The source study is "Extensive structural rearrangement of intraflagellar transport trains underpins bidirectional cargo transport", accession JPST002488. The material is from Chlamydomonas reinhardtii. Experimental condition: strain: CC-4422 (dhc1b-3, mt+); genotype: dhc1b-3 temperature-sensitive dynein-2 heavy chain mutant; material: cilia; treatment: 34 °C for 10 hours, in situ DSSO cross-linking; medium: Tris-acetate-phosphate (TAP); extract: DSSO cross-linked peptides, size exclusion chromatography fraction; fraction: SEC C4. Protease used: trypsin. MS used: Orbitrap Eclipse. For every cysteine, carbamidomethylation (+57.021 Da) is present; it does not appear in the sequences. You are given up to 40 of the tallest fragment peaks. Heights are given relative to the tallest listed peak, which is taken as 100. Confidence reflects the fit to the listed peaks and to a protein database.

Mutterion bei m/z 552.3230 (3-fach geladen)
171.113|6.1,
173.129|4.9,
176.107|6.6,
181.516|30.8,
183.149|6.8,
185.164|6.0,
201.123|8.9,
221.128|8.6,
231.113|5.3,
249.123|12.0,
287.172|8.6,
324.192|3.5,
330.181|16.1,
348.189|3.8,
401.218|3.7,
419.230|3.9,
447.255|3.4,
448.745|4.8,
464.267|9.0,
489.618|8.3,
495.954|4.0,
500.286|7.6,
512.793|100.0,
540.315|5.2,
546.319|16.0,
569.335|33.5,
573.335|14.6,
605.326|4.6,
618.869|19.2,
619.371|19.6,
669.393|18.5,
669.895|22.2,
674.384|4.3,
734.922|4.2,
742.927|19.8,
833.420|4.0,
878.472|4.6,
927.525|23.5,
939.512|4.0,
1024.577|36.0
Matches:
  GLFTVLPPELRDVAK (probable, 90%)
Modified residues: none
Precursor mass error: +1.1 ppm
Explained intensity: 75%
Bond coverage: 6 of 14
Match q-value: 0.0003
Protein: Nephrocystin 3-like N-terminal domain-containing protein (CHLRE_01g039500v5, A0A2K3E799)
Stretches of unproven order: G1-L2, P8-K15
Fragment matches: 512.793 [y9^2], 1024.577 [y9], 569.335 [y10^2], 927.525 [y8], 669.895 [y12^2 M+1], 742.927 [y13^2], 619.371 [y11^2 M+1], 618.869 [y11^2], 669.393 [y12^2], 330.181 [int(FTV-H2O)], 546.319 [p-H2O^3], 249.123 [int(FT)], 464.267 [y8^2], 201.123 [y2-NH3], 221.128 [int(FT-CO)], 500.286 [b5-H2O], 171.113 [b2], 231.113 [int(FT-H2O)], 419.230 [b4], 348.189 [int(FTV)], 401.218 [b4-H2O]